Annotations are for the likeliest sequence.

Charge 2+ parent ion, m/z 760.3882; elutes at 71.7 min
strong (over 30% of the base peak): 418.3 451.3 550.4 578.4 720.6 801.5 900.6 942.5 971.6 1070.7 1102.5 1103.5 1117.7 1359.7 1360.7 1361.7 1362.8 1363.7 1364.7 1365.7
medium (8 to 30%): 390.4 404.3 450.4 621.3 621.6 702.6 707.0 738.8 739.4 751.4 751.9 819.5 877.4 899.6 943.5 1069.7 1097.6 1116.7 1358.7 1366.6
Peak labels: y(8) = 942.5; y(9) +C[Carbamidomethyl] = 1102.5; b(1) +[TMTpro]-L = 418.3; b(2) +C[Carbamidomethyl] = 578.4; b(5) +PAM = 877.4; b(7) +GY = 1097.6; a(1) = 390.4; a(2) = 550.4; a(7) = 1069.7; prec-H2O 2+ = 751.4; y(8) isotope = 943.5; y(9) isotope = 1103.5
Possible identities:
  [TMTpro]-LC[Carbamidomethyl]PAMGYTFR, probability 90%
PTMs: a TMTpro tag on the N-terminus and carbamidomethylation on C2; Molecular formula: C62[13C]7H107N15[15N]2O17S2; Error: -1.9 ppm; Matched intensity: 25%; From protein: Fibronectin type III domain-containing protein 3B (FNDC3B, Q53EP0); Protein's organism: Homo sapiens

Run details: Biological source: Homo sapiens. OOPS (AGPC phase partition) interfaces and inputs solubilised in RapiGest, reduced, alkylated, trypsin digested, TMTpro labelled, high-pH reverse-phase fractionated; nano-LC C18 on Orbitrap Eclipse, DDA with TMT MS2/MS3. Experimental condition: material: cultured cells; mixed conditions: mesothelioma patient-derived cell lines 7T, 8T, 13T and healthy primary control cells. The proteins were cleaved with trypsin. The spectra were recorded with CID fragmentation. Expect fragment mass errors of up to 0.5 m/z.